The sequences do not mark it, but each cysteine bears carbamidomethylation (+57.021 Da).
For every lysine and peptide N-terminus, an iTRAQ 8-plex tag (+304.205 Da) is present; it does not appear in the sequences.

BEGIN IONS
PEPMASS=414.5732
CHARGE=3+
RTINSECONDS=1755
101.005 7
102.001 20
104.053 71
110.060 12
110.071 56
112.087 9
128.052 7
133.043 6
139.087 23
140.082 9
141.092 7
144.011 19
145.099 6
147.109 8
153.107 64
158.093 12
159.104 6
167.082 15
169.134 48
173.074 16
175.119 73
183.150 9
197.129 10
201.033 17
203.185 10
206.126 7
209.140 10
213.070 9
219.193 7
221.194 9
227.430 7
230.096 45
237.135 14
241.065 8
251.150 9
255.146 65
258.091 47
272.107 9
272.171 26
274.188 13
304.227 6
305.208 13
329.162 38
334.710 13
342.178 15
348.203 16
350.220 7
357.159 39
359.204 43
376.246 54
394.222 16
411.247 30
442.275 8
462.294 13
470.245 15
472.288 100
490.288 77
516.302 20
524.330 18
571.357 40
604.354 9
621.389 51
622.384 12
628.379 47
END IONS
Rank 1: ANMPLHVR [99%]
Calculated mass: 1240.7017 Da
Error: -3.2 ppm
Share of listed intensity explained: 41%
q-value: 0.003
Measured neutral mass: 1240.698 Da
Annotated peaks:
104.053: M immonium
110.071: H immonium
112.087: R-NH3 immonium
158.093: y1-NH3
175.119: y1
206.126: y3++
274.188: y2
348.203: internal PLH
350.220: internal LHV
376.246: b1
394.222: y3-NH3
411.247: y3
462.294: a2
472.288: b2-H2O
490.288: b2
524.330: y4
604.354: y5-NH3
621.389: y5

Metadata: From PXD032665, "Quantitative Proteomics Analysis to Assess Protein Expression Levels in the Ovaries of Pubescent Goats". This sample is of Capra hircus origin. Sample details: strain: Anhui white goat; material: ovary; itraq mix: prepubertal and pubertal ovaries. Proteins were cut into peptides with trypsin. The mass spectrometer used for acquisition was Q Exactive HF.